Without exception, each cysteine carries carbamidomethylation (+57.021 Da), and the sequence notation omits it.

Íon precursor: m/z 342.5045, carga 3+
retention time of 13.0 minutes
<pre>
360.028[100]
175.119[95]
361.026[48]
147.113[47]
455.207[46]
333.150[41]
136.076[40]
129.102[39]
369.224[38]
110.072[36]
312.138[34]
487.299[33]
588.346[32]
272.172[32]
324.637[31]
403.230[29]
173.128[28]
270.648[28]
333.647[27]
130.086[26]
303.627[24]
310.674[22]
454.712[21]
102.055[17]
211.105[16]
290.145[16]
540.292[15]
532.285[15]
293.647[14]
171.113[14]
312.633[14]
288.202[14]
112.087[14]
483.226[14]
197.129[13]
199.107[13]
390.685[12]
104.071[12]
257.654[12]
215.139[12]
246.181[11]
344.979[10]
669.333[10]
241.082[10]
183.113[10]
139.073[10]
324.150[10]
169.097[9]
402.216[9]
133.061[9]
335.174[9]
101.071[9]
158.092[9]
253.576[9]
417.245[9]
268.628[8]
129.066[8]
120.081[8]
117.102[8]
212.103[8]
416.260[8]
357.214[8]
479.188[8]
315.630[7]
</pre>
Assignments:
m/z 101.071: imm(Q)
m/z 102.055: imm(E)
m/z 110.072: imm(H)
m/z 112.087: imm(R-NH3)
m/z 158.092: y1-NH3
m/z 175.119: y1
m/z 211.105: b2-NH3
m/z 270.648: y4^2
m/z 290.145: y2
m/z 303.627: b5-NH3^2
m/z 312.138: b5^2
m/z 335.174: y5^2
m/z 390.685: y6-H2O^2
m/z 403.230: y3
m/z 454.712: y7-H2O^2
m/z 455.207: y7-NH3^2
m/z 540.292: y4
m/z 669.333: y5
Assignment: VQEEHLDR (98%)
Chemical formula: C42H68N14O16 | Calculated mass: 1024.4938 Da | Precursor error: -2.0 ppm | Backbone bonds with an ion: 5 of 7 | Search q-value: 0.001 | Source protein: DNL-type domain-containing protein (AXG93_961s1110, A0A176VRV1) | Protein positions: 128-135 | Measured neutral mass: 1024.492 Da | Order taken from the database: V1-E3

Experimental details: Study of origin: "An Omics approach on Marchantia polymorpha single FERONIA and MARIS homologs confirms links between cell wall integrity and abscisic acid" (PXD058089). The specimen is from Marchantia polymorpha. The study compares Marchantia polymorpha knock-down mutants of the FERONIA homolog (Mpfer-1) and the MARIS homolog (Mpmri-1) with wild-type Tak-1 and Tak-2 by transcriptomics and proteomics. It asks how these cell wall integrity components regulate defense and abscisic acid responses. Experimental condition: run type: fraction series; material: thallus with rhizoids; pooled conditions: Tak-1, Tak-2, Mpfer-1, Mpmri-1; extract: strong cation exchange fractionation; fraction: SCX fraction 6. The peptides result from digestion with trypsin. The peptide ions were fragmented by HCD; the mass spectrometer was Q Exactive Plus.